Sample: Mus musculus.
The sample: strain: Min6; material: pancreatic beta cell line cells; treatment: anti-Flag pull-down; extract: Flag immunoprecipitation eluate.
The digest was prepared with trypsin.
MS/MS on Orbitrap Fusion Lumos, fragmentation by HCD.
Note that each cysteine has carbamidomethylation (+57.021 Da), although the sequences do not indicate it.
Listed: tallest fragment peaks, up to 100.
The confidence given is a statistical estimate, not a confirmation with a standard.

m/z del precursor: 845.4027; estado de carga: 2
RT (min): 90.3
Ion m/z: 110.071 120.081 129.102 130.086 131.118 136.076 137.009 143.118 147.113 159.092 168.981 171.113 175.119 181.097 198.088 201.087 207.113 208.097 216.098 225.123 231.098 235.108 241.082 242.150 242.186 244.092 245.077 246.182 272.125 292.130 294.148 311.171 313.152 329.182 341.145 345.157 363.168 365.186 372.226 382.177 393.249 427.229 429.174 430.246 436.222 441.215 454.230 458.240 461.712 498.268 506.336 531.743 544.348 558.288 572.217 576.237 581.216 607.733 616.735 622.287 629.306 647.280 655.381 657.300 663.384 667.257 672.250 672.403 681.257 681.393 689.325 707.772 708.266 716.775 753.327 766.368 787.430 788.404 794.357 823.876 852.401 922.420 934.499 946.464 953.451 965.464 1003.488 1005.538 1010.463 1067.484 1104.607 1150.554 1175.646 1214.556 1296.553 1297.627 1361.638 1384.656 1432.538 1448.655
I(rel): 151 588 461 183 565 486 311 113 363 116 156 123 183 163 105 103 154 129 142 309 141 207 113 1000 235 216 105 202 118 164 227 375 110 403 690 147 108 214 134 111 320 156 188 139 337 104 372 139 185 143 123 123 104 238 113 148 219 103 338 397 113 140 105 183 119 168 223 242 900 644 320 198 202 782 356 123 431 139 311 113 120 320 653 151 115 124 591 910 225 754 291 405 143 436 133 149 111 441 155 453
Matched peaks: {"b2": 242.15, "y11": 1067.48, "y11-CH4SO": 1003.49, "imm. F": 120.08, "y1-H2O": 129.10, "y14": 1448.66, "y14-CH4SO": 1384.66, "y12": 1214.56, "y12-CH4SO": 1150.55, "b3": 329.18, "y6": 622.29, "b3-H2O": 311.17, "y1": 147.11, "y7": 753.33, "y4": 436.22, "y7-CH4SO": 689.33, "b2-NH3": 225.12, "y6-CH4SO": 558.29, "y2": 294.15, "y10": 1010.46, "y3": 365.19, "y1-NH3": 130.09, "y10-CH4SO": 946.46, "y13-CH4SO": 1297.63, "int(QSF-H2O)": 345.16, "int(GGT)": 216.10, "b4-H2O": 458.24, "y4-CH4SO": 372.23, "y8": 852.40, "int(EAA)": 272.13, "y9": 953.45, "int(SFF)": 382.18, "int(QSF)": 363.17, "int(GGT-H2O)": 198.09}
Possible peptides:
1. LQSFFGGTVMGEAAM(+15.99)K, probability 99%
Monoisotopic mass: 1688.7902 Da; Mass error: +0.4 ppm; Intensity explained: 40%; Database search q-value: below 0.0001; From protein: Integrin alpha-3 (Itga3, Q62470); Precursor neutral mass: 1688.791 Da